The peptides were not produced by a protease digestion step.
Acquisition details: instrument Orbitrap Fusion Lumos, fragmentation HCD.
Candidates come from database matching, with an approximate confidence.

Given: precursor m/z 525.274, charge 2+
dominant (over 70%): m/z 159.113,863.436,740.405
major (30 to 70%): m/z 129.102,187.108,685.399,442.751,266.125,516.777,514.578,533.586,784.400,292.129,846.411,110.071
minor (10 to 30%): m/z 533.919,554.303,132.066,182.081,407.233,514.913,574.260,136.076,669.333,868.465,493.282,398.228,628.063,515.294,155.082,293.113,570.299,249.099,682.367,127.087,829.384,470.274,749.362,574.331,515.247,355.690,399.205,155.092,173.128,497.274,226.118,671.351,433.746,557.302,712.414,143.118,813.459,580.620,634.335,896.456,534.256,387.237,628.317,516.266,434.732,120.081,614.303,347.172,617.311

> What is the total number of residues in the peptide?
The peptide has 9 residues.

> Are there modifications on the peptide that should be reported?
No, nothing to report.

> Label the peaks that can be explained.
y1 +Y: 182.081
y7: 863.436
b2 +SV: 187.108
b5 +ART: 515.294
b7 +PQ: 740.405
b8 +Q: 868.465
b8²⁺: 434.732
y2-H2O: 292.129
y2-NH3: 293.113
y7-NH3: 846.411
a2: 159.113
a7: 712.414
parent-H2O²⁺: 516.266
imm Y: 136.076

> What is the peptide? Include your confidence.
SVARTPQQY - 0.99

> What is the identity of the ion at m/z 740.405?
The ion b7 accounts for m/z 740.405: the first 7 residues (SVARTPQ), charge 1+.

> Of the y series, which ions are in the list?
y1 and y7.